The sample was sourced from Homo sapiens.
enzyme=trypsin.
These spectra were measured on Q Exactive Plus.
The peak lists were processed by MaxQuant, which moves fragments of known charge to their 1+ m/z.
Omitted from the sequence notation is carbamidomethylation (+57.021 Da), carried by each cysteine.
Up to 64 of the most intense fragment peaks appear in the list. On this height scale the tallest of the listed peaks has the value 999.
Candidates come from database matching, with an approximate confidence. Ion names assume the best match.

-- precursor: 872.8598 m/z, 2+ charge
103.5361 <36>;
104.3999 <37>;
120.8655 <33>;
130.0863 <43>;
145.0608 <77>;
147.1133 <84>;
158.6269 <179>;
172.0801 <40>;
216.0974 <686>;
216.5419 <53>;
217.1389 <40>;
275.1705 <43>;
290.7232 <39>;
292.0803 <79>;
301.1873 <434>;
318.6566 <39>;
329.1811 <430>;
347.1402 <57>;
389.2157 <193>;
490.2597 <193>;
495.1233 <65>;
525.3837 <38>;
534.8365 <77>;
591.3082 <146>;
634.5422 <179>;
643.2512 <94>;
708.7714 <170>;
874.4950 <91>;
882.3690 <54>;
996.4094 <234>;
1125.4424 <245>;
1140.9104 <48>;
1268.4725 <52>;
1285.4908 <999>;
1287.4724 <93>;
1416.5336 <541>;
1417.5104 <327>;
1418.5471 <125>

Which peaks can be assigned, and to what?
m/z 1285.49: y10
m/z 216.10: b3
m/z 1416.53: y11
m/z 301.19: a4
m/z 329.18: b4
m/z 389.22: y3
m/z 490.26: y4
m/z 708.77: y11 2+
m/z 591.31: y5
m/z 643.25: y10 2+
m/z 147.11: y1
m/z 292.08: internal MC
m/z 145.06: b2
m/z 882.37: y7
m/z 1268.47: y10-NH3
m/z 275.17: y2
m/z 130.09: y1-NH3

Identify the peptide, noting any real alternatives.
SGAIMCENCMTTNQK
How sure: 99%
Alternatives: none in contention

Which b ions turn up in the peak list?
b2, b3 and b4.

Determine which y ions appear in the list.
y1, y2, y3, y4, y5, y7, y10 and y11.